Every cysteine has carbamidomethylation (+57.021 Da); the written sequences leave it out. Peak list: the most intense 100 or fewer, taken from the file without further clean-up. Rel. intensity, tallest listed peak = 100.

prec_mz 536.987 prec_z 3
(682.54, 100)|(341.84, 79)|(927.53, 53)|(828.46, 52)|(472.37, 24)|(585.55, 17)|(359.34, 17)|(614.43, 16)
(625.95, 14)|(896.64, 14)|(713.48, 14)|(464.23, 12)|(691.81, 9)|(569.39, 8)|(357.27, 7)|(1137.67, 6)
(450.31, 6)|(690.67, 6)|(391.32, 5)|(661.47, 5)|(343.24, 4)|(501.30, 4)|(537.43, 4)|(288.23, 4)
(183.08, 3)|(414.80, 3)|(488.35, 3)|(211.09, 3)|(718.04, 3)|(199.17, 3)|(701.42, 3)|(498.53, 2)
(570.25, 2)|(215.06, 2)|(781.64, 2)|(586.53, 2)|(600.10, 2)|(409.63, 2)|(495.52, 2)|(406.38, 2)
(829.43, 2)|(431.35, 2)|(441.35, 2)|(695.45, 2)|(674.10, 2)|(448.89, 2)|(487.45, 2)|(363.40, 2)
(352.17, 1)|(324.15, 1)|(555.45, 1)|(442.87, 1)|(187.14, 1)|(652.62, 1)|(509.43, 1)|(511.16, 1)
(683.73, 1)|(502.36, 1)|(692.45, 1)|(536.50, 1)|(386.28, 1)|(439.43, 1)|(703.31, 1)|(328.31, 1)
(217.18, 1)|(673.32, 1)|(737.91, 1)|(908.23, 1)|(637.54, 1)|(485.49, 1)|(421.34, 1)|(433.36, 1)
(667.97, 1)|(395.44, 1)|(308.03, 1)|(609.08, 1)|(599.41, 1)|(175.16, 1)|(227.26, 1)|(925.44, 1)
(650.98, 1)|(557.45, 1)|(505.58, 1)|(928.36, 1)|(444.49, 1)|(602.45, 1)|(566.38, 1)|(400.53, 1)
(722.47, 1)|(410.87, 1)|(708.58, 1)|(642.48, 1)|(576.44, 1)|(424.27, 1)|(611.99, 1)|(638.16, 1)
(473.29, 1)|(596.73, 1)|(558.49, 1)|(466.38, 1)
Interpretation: LLGGCLVDVPLLALR 0.99
Mods: only the fixed ones
Cleavages seen: 11 of 14
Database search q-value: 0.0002
Residues whose order the peaks leave open: G3-C5
Ions assigned: {"199.17": "a2", "288.23": "y2", "341.84": "y6(2+)", "357.27": "b7(2+)", "359.34": "y3", "391.32": "y7(2+)", "414.80": "b8(2+)", "464.23": "b9(2+)", "472.37": "y4", "473.29": "y4 13C", "498.53": "y9(2+)", "501.30": "b5", "502.36": "b5 13C", "569.39": "b11(2+)", "585.55": "y5", "586.53": "y5 13C", "614.43": "b6", "625.95": "b12(2+) or y11-H2O(2+)", "661.47": "b13(2+)", "682.54": "y6", "683.73": "y6 13C", "691.81": "y13(2+)", "713.48": "b7", "718.04": "b14(2+)", "781.64": "y7", "828.46": "b8", "829.43": "b8 13C", "896.64": "y8", "927.53": "b9", "928.36": "b9 13C", "1137.67": "b11"}

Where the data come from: The study covers Mus musculus and Rattus norvegicus. Sample details: material: brain membrane fraction; treatment: affinity purification with anti-NRX1A; method: Orbitrap Elite, CID top10. Digestion: trypsin. These are CID spectra. MS2 resolution: low (0.5 m/z tolerance).